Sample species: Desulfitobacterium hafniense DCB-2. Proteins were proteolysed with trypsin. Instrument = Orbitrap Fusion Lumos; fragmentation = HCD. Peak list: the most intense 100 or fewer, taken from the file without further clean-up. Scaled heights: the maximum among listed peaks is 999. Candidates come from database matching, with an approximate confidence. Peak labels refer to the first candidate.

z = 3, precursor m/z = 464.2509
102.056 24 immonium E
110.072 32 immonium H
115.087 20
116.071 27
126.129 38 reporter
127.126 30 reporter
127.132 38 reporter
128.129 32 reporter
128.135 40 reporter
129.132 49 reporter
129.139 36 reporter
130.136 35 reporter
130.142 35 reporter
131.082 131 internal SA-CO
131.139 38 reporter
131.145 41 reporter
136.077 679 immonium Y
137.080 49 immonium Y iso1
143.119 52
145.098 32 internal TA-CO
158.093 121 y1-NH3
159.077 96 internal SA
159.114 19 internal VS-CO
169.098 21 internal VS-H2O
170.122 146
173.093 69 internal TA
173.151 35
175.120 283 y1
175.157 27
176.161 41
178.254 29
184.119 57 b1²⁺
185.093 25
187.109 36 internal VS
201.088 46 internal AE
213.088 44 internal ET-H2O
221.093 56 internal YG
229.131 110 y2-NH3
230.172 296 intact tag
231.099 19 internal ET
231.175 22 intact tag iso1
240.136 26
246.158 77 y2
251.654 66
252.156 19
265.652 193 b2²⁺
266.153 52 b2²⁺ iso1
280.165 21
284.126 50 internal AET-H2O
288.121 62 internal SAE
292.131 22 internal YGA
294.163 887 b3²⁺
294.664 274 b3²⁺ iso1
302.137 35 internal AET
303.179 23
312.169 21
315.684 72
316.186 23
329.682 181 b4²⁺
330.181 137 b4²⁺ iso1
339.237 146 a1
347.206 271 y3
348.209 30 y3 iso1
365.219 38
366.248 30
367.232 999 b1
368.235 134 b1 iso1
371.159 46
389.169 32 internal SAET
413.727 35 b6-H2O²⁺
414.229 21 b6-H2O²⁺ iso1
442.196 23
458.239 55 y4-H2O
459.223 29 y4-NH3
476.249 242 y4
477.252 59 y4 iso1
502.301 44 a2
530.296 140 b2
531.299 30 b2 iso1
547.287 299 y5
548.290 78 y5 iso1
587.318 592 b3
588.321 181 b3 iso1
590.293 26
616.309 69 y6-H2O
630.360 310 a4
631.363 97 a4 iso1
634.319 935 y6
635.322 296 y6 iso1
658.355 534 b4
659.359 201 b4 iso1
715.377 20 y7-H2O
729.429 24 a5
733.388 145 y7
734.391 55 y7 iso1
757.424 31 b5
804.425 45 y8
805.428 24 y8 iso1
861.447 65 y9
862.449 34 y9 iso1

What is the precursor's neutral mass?
Taking the proton mass 1.00728 off the m/z and then multiplying by 3 gives 1389.731 Da.

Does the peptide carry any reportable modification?
Yes, specifically a TMT 6/10/11-plex tag on the N-terminus.

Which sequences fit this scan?
[TMT6plex]-HYGAVSAETAR 99%

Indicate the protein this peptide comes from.
Putative competence-damage inducible protein (cinA, B8G081), residues 323 to 333.

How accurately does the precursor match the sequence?
Compared with the calculated m/z (464.2474), the error amounts to +7.5 ppm.